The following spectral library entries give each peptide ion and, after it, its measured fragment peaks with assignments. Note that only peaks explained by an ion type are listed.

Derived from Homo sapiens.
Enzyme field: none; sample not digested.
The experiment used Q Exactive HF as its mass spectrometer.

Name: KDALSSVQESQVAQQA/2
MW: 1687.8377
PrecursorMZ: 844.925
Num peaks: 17
200.103 96 y2-H2O
201.086 60 y2-NH3
218.113 72 y2
244.131 20 b2
328.160 59 y3-H2O
329.145 37 y3-NH3
346.172 19 y3
400.184 19 y4-NH3
428.248 20 b4
701.377 41 b7
829.454 100 b8
836.412 20 prec-NH3++
958.472 31 b9
1173.563 50 b11
1272.652 49 b12
1343.675 32 b13
1471.693 21 b14
Confidence in the match: 99%

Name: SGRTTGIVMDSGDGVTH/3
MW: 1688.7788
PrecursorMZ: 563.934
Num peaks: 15
156.077 39 y1
257.124 37 y2
371.230 30 int. TGIV
413.209 14 y4
528.234 14 y5
560.281 30 b6
585.263 20 y6
645.368 38 a7
672.301 30 y7
673.360 100 b7
744.438 34 a8
769.317 11 y8-H2O
772.431 69 b8
787.323 34 y8
918.357 18 y9
Confidence in the match: 99%